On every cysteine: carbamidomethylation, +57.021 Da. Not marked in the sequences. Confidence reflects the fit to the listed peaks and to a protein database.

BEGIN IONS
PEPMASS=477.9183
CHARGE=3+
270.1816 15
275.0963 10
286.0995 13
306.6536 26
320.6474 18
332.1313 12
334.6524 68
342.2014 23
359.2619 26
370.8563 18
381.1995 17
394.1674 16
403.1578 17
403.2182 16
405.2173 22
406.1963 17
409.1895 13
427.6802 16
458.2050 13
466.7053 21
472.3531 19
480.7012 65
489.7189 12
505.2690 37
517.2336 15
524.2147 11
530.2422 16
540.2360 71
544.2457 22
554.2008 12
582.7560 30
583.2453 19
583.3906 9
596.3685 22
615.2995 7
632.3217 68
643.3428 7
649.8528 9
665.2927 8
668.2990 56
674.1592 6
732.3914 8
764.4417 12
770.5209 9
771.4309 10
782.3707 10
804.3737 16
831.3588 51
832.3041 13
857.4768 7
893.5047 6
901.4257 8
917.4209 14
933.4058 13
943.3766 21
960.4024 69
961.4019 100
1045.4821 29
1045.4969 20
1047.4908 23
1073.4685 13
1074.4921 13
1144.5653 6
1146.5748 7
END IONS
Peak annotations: 359.2619 -> y3 +VIK; 472.3531 -> y4 +I; 764.4417 -> y6 +YE; 409.1895 -> b3 +RN[Deamidated]H; 540.2360 -> b4 +M; 668.2990 -> b5 +Q; 334.6524 -> b5++; 831.3588 -> b6 +Y; 960.4024 -> b7 +E; 480.7012 -> b7++; 1073.4685 -> b8 +I; 583.3906 -> y5-H2O; 943.3766 -> b7-NH3; 381.1995 -> a3; 1045.4969 -> a8; 342.2014 -> int EIV; 406.1963 -> int YEI; 505.2690 -> int YEIV
Best match: RN[Deamidated]HMQYEIVIK
Conf.: 95%
Other contenders: -
Calculated monoisotopic mass: 1430.7340 Da | Precursor mass error: -0.7 ppm | Explained intensity: 43% | Backbone bonds with an ion: 6 of 10 | Protein: Inter-alpha-trypsin inhibitor heavy chain H1 (ITIH1, P19827) | Position in protein: 170-180 | Taxon: Homo sapiens | Measured neutral mass: 1430.733 Da | Stretches of unproven order: R1-H3, V9-K11

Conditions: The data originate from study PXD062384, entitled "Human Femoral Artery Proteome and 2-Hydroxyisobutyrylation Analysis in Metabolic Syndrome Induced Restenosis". Species of origin: Homo sapiens. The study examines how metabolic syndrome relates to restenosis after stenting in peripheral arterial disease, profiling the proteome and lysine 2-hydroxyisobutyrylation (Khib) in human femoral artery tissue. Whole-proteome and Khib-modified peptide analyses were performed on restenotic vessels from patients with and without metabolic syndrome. The peptides come from proteins digested with trypsin. Instrument: timsTOF Pro. Where isotope peaks gave a fragment's charge, it was converted to its singly charged m/z.